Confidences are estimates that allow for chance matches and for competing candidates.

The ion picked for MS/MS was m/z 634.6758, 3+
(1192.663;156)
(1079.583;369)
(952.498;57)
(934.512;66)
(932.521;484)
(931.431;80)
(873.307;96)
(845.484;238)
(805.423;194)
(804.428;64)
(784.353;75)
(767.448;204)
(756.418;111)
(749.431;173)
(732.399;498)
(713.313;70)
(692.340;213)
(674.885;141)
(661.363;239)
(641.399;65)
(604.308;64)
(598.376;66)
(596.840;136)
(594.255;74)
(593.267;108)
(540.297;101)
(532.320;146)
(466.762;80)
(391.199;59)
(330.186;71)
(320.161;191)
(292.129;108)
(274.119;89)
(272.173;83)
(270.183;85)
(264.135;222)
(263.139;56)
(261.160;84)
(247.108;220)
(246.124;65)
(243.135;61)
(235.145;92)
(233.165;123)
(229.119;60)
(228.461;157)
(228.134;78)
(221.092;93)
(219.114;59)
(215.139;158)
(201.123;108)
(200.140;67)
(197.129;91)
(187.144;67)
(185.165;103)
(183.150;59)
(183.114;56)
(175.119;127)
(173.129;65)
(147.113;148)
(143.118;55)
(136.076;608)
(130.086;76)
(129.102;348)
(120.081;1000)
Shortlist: {"QYVYGVLFSLAETQRK": 0.99}
Formula: C88H136N22O25 | Monoisotopic mass: 1901.0047 Da | Mass error: +0.5 ppm | Matched intensity: 73% | Bond coverage: 11 of 15 | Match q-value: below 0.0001 | Protein: Constitutive coactivator of PPAR-gamma-like protein 2 (FAM120C, Q9NX05) | Location: 659-674 | Species: Homo sapiens | Observed mass: 1901.006 Da
Identified fragments: 120.081 = Imm-F; 129.102 = y1-H2O; 130.086 = y1-NH3; 136.076 = Imm-Y; 147.113 = y1; 173.129 = int SL-CO; 183.114 = int SL-H2O; 201.123 = int SL; 221.092 = int YG; 233.165 = int LF-CO; 235.145 = int YV-CO; 261.160 = int LF; 263.139 = int YV; 264.135 = a2; 270.183 = int GVL; 274.119 = b2-H2O; 292.129 = b2; 320.161 = int VYG; 391.199 = b3; 466.762 = y8^2+; 532.320 = y4; 540.297 = y9^2+; 593.267 = b5-H2O; 594.255 = b5-NH3; 596.840 = y10^2+; 661.363 = y5; 674.885 = y12^2+; 692.340 = b6-H2O; 732.399 = y6; 756.418 = y13^2+; 805.423 = b7-H2O; 845.484 = y7; 932.521 = y8; 952.498 = b8-H2O; 1079.583 = y9; 1192.663 = y10

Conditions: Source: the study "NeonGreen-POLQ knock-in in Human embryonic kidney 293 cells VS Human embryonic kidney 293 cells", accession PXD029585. Derived from Homo sapiens. Recorded for this sample: strain: HEK-293T; material: nuclear extract; extract: mNeonGreen-Trap immunoprecipitation. Enzyme used for proteolysis: trypsin. For these measurements the instrument was Orbitrap Exploris 480 and fragmentation was done by HCD.